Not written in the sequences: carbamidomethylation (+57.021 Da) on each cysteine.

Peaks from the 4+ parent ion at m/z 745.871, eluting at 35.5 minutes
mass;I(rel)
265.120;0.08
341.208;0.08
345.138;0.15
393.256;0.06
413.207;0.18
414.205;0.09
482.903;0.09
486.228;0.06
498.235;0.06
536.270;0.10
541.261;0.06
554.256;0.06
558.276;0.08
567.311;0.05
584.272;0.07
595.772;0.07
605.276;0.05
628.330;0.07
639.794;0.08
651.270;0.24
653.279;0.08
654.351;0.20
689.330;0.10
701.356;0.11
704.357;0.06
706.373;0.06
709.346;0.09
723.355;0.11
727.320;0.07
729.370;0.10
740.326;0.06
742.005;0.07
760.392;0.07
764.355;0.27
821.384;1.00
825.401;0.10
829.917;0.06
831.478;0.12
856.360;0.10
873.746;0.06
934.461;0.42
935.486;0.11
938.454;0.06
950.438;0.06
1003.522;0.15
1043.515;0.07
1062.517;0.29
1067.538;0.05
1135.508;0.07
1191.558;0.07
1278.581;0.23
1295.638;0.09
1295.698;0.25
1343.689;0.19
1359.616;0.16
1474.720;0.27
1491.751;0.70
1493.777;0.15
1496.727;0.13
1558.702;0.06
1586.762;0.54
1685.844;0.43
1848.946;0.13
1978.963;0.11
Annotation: y7 (831.478); y9 (1003.522); y11 (1295.638); b7 (740.326); b15 (1586.762); b16 (1685.844); y10-NH3(2+) (558.276); y11-NH3 (1278.581); y11-NH3(2+) (639.794); y12-NH3(2+) (689.330); b9-NH3 (950.438); b11-NH3 (1135.508); b13-NH3 (1359.616)
Candidates, best first:
1) APHDGYVINANHSPIVYEGDAIYHISK 0.60

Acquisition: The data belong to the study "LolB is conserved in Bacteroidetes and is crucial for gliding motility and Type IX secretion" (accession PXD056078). Sample source (organism): Flavobacterium johnsoniae. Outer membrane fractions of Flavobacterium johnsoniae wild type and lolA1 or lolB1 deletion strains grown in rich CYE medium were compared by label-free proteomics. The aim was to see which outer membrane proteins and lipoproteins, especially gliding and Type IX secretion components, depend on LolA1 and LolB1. enzyme=trypsin. Instrument used: timsTOF Pro.